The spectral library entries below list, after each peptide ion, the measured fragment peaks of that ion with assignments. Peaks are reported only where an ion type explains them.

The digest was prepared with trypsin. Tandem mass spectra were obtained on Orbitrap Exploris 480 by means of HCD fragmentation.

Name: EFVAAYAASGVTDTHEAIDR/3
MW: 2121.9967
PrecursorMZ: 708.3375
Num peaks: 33
115.087 300 int AA-28
120.081 864 imm. F
136.076 470 imm. Y
143.081 198 int AA
171.112 198 int VA
175.119 410 y1
235.108 333 int AY
242.149 184 int VAA
249.123 886 a2
259.108 247 b2-18
277.117 999 b2
306.145 465 int AAY
358.174 546 b3-18
376.186 267 b3
377.180 253 int AAYA
429.211 497 b4-18
500.247 248 b5-18
529.251 195 y9^2+
607.297 183 y11^2+
650.808 405 y12^2+
686.327 502 y13^2+
721.847 556 y14^2+
803.387 427 y15^2+
838.891 256 y16^2+
839.395 306 y16^2+ isotope
841.419 251 y7
874.424 201 y17^2+
956.441 342 y8
1057.501 906 y9
1156.569 191 y10
1213.575 362 y11
1300.608 471 y12
1371.663 225 y13
Estimated confidence: 0.99